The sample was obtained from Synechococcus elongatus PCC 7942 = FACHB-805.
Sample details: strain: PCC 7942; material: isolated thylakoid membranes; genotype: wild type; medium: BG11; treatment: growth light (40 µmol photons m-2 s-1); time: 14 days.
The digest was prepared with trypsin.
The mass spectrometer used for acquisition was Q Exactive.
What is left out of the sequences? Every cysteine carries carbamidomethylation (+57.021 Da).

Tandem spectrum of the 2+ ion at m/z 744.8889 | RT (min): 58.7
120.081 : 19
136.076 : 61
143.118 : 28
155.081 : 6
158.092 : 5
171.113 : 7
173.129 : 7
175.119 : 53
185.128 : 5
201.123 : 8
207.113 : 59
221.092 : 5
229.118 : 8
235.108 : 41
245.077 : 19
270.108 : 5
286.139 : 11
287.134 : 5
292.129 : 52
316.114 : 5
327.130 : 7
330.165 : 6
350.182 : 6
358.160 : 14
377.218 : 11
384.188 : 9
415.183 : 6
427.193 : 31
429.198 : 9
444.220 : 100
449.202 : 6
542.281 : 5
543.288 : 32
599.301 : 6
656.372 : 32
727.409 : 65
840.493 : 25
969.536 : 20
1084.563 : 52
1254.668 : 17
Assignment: AYGIDEIALVPGDR
Match confidence: almost certain, 99%
PTMs: none
Calculated mass: 1487.7620 Da
Precursor error: +0.8 ppm
Share of listed intensity explained: 90%
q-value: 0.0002
Measured neutral mass: 1487.763 Da
Interpreted peaks:
136.076  immonium Y
143.118  internal-GI-CO
155.081  internal-PG
158.092  y1-NH3
171.113  internal-GI
175.119  y1
185.128  internal-IA
201.123  internal-ID-CO
207.113  a2
221.092  internal-YG
229.118  internal-ID
235.108  b2
245.077  internal-DE
270.108  internal-PGD
286.139  internal-GID
292.129  b3
358.160  internal-IDE
415.183  internal-GIDE
427.193  y4-NH3
429.198  internal-DEIA
444.220  y4
449.202  internal-YGID
543.288  y5
656.372  y6
727.409  y7
840.493  y8
969.536  y9
1084.563  y10
1254.668  y12